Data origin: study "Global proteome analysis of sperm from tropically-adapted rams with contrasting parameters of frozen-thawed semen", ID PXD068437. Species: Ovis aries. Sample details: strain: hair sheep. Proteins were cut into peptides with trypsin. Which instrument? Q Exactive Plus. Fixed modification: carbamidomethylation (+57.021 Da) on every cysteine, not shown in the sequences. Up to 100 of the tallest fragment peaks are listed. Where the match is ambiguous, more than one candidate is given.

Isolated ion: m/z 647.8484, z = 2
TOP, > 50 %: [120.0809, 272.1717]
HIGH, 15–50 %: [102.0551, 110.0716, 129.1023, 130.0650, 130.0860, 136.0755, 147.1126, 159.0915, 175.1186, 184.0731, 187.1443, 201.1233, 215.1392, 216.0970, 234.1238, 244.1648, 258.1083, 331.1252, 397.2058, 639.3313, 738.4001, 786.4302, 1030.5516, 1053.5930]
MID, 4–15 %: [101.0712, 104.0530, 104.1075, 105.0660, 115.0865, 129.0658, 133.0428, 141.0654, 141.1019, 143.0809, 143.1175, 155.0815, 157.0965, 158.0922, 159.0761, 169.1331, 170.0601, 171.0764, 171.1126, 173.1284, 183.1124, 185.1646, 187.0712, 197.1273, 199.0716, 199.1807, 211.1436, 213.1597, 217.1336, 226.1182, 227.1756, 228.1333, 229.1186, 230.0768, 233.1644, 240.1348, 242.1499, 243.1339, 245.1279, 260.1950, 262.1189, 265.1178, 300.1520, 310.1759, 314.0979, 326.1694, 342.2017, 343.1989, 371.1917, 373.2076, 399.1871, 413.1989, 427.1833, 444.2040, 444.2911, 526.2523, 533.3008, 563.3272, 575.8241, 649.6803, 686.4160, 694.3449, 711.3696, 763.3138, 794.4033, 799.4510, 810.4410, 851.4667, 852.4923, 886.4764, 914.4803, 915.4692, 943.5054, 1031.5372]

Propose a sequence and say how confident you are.
TNDLLVLESYK - high

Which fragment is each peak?
147.1126 y1, 310.1759 y2, 397.2058 y3, 526.2523 y4, 639.3313 y5, 738.4001 y6, 216.0970 b2, 331.1252 b3, 444.2040 b4, 129.1023 y1-H2O, 130.0860 y1-NH3, 199.0716 b2-NH3, 314.0979 b3-NH3, 427.1833 b4-NH3, 102.0551 immonium E, 136.0755 immonium Y

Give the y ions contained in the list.
y1, y2, y3, y4, y5 and y6.

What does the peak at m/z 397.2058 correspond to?
m/z 397.2058: y3, the last 3 residues (SYK), charge 1+.